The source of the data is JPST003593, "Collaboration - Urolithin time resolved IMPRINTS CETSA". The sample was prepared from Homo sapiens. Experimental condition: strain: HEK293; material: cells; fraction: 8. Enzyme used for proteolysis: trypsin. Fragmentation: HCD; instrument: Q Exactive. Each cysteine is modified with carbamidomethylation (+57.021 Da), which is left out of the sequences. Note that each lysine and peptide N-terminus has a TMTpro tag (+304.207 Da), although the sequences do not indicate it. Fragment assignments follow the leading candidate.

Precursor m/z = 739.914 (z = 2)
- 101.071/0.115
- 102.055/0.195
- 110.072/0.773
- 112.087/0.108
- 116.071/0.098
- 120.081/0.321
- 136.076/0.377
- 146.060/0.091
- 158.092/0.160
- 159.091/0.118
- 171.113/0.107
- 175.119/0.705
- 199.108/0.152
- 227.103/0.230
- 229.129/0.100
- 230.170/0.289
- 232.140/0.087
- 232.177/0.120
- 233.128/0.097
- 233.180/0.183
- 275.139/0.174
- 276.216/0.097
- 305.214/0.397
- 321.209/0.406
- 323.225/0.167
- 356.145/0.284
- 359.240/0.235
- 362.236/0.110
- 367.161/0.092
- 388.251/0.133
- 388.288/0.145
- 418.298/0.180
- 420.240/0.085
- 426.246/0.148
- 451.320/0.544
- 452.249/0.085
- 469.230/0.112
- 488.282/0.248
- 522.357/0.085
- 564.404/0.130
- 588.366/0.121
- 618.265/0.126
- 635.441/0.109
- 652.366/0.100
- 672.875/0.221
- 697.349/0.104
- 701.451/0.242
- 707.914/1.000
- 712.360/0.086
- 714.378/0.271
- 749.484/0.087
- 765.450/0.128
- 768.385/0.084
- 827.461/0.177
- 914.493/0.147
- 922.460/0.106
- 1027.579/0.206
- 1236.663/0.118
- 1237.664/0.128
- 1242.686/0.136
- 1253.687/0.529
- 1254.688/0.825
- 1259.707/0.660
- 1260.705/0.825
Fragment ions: immonium E 102.055, immonium R-17 112.087, y1-17 158.092, y1 175.119, y2-17 229.129, whole tag 305.214, y3 359.240, b1 452.249, y4 488.282, b3-64 588.366, b3 652.366, y6-17 697.349, b4-64 701.451, parent-64^2 707.914, y6 714.378, b4 765.450, y7 827.461, y8 914.493, y9 1027.579
Interpretation: M[Oxidation]LSLPEELAR (prob. 0.99)
PTMs: oxidation on M1
Monoisotopic mass: 1477.8135 Da
Cleavages seen: 7 of 9
Source protein: [Pyruvate dehydrogenase [acetyl-transferring]]-phosphatase 1, mitochondrial (PDP1, Q9P0J1)
Residues: 503-512
Observed mass: 1477.813 Da